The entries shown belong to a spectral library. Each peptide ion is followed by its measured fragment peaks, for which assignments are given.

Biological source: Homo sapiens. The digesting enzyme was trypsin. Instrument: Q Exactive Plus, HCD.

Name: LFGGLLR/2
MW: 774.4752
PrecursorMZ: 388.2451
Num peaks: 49
110.071 2
112.087 1 immonium R-NH3
115.087 2
120.081 78 immonium F
129.055 1
129.102 3
130.086 2
136.075 1
147.113 2
150.951 1
156.113 2
158.092 3 y1-NH3
175.119 18 y1
199.180 1
205.096 1 internal FG
205.970 1
217.953 1
219.149 2
228.134 10 internal GGL
228.170 1
233.164 37 a2
246.940 1
248.941 5
249.939 3
250.913 2
250.936 10
261.159 4 b2
262.119 3 internal FGG
268.944 2
271.176 9 y2-NH3
288.202 3 y2
309.911 1
310.938 2
313.223 3
325.925 1
327.920 5
341.216 3 internal GGLL
347.208 2 a4
375.202 2 b4
384.259 1 y3-NH3
401.283 1 y3
458.308 6 y4
460.291 2
497.318 1
498.306 4 y5-NH3
515.329 100 y5
528.281 1
645.373 1 y6-NH3
662.397 45 y6
ID confidence: 99%

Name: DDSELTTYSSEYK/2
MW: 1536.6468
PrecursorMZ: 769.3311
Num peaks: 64
101.071 8
102.055 23 immonium E
110.071 20
112.087 10
120.081 14
129.102 58 y1-H2O
130.086 20 y1-NH3
136.076 45 immonium Y
141.102 9
143.118 34
147.113 39 y1
159.113 19
171.076 12
171.113 16
175.119 34
185.055 21
185.092 8
185.164 8
187.108 11
189.087 14 internal SE-CO
197.128 10 internal LT-H2O
199.071 40 internal SE-H2O
201.123 13
203.066 26 a2
213.087 9
215.138 13 internal LT
216.098 10
217.082 59 internal SE
218.149 8
229.118 8
231.061 64 b2
270.144 12
290.097 9 a3
300.083 55 b3-H2O
310.176 44 y2
312.155 12 internal SEL-H2O
314.101 10
318.094 32 b3
330.165 14 internal SEL
343.207 14
357.177 8
376.130 8
401.128 13
411.113 13
421.210 11 y3-H2O
429.124 46 b4-H2O
439.217 10 y3
447.133 26 b4
467.177 10 internal YSSE
488.140 8
492.780 8
526.249 20 y4
542.210 11 b5-H2O
613.283 44 y5
649.729 8
651.258 8
706.312 16
738.841 14
776.347 39 y6
877.394 52 y7
960.421 10 y8-H2O
978.443 100 y8
1091.523 28 y9
1307.607 9 y11
ID confidence: 99%

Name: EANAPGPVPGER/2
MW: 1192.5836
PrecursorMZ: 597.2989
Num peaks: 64
101.071 9
102.055 13 a1
110.071 12
112.087 5 immonium R-NH3
115.087 4
129.066 5
129.102 24
130.086 8
136.076 8
141.065 6
141.102 10 internal AP-CO
147.113 13
155.081 14 internal PG
157.061 5
158.092 9 y1-NH3
159.076 7 internal GE-CO
169.097 9 internal AP
169.133 4 internal PV-CO
173.092 14 a2
175.119 42 y1
183.076 17 b2-H2O
186.087 10 internal AN
187.071 7 internal GE
197.128 6 internal PV
201.087 13 b2
215.139 7
240.134 6
244.093 4
270.108 7
272.172 15
275.171 5
297.119 39 b3-H2O
315.130 20 b3
323.207 7
351.202 6 internal PGPV
358.173 5 a4
362.203 10
368.156 8 b4-H2O
369.199 26
385.255 14
386.167 5 b4
401.209 6
404.718 14 y8(2+)
441.213 7 y4-NH3
458.235 30 y4
491.244 5
500.283 6
562.282 9
580.251 4
581.241 6
633.319 15
654.358 11 y6
660.314 14
704.359 10
711.377 18 y7
731.349 13
801.406 8
808.430 100 y8
818.386 13
819.405 4
879.470 6 y9
905.413 8
992.448 11
993.469 7
ID confidence: 99%

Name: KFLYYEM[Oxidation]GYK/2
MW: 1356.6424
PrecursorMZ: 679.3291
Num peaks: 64
101.108 4 a1
102.055 5 immonium E
110.072 4
120.081 7 immonium F
129.102 100 y1-H2O
130.086 9 y1-NH3
136.076 11 immonium Y
147.113 14 y1
169.097 5
169.133 5
175.119 8
186.124 19
197.128 4
197.164 4
201.124 4
215.138 3
229.118 5
231.148 7
233.164 3
247.145 2
258.145 5
259.144 5 b2-NH3
261.159 2
267.181 7
276.157 5
276.167 5 b2
285.192 7
288.202 6
297.156 2
326.170 4
358.161 3
364.729 3
367.197 6 y3
371.244 5 b3-H2O
389.253 4 b3
411.984 3
450.234 8 y4-CH4SO
472.276 23
514.235 5 y4
564.313 5
574.039 11
579.276 5 y5-CH4SO
581.381 4
585.359 4
643.275 3 y5
647.331 5 precursor-CH4SO(2+)
670.362 3
670.850 6
714.402 2
715.395 3 b5
742.339 11 y6-CH4SO
806.340 5 y6
814.479 3
905.400 13 y7-CH4SO
943.520 3
969.397 8 y7
1018.487 17 y8-CH4SO
1071.564 3
1072.558 8
1082.483 8 y8
1165.557 11 y9-CH4SO
1171.624 5
1229.569 4 y9
1230.549 3
ID confidence: 99%